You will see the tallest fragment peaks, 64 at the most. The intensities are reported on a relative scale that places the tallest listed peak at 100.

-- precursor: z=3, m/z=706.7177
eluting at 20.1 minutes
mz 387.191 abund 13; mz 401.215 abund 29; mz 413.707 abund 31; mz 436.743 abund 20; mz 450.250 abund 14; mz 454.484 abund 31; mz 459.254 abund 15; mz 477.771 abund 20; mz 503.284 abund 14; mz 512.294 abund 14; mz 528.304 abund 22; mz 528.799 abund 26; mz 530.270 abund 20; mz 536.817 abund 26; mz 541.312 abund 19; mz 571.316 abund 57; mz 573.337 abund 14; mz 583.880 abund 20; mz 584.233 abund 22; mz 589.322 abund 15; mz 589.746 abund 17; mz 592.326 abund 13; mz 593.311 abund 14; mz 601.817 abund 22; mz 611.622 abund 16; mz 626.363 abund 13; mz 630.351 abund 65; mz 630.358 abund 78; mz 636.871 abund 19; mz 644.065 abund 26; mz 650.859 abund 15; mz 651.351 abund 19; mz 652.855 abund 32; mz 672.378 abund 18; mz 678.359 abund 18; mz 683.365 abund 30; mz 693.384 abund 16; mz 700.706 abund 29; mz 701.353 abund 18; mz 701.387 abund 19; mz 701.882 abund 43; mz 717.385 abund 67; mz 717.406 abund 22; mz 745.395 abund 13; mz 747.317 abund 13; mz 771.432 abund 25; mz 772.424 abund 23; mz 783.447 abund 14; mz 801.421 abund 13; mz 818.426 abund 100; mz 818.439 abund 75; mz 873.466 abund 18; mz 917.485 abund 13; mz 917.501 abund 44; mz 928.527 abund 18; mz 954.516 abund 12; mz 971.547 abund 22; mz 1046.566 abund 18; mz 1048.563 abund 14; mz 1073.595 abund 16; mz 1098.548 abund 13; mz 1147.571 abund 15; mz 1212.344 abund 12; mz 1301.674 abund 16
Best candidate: KNQTVTVTVTEVTSGGIEVR - 0.99
Modifications: none | Elemental formula: C89H156N26O33 | Calculated monoisotopic mass: 2117.1328 Da | Error: -0.7 ppm | Bond coverage: 11 of 19
Annotation: 401.215 = y8-NH3^2, 436.743 = b8^2, 450.250 = y9-H2O^2, 459.254 = y9^2, 477.771 = b9-NH3^2, 571.316 = b5, 573.337 = y5, 592.326 = b11-H2O^2, 630.358 = y6, 650.859 = b12^2, 672.378 = b6, 700.706 = prec-H2O^3, 701.387 = b13^2, 717.385 = y7, 771.432 = b7, 801.421 = y8-NH3, 818.439 = y8, 917.501 = y9, 954.516 = b9-NH3, 971.547 = b9, 1046.566 = y10

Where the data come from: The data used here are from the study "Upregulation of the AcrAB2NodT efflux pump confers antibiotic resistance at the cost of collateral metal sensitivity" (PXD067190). Origin (species): Caulobacter vibrioides. The sample: material: whole cells (total protein fraction). The proteins underwent trypsin digestion. Tandem mass spectra were obtained on timsTOF Pro.